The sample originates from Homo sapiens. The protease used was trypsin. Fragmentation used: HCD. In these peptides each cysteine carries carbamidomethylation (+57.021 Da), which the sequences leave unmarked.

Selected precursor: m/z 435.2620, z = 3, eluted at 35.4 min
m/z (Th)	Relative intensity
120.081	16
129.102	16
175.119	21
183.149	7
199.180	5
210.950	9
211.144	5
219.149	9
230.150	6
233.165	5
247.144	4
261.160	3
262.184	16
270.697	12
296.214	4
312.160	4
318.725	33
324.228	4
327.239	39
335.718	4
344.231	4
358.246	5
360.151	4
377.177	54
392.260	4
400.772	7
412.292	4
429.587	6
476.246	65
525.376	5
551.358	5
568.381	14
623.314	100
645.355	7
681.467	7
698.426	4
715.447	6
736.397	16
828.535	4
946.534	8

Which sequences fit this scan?
KTKPIIFVSDR
Chance of being right: 99%

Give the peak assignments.
120.08 [imm F]; 175.12 [y1]; 183.15 [PI-CO internal]; 211.14 [PI internal]; 219.15 [b4-H2O++]; 230.15 [b2]; 233.17 [IF-CO internal]; 247.14 [FV internal]; 261.16 [IF internal]; 312.16 [y5++]; 324.23 [PII internal]; 358.25 [b3]; 360.15 [y3-NH3]; 377.18 [y3]; 429.59 [prec-NH3+++]; 476.25 [y4]; 551.36 [b5-NH3]; 568.38 [b5]; 623.31 [y5]; 681.47 [b6]; 736.40 [y6]; 828.54 [b7]; 946.53 [y8]

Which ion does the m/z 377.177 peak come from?
m/z 377.177 corresponds to y3, i.e. the last 3 residues (SDR), charge 1+.

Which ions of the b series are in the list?
b2, b3, b5, b6 and b7.

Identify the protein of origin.
Calpain-3 (CAPN3, P20807), residues 598 to 608.

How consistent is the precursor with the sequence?
That is an error of -1.4 ppm, since the calculated m/z is 435.2626.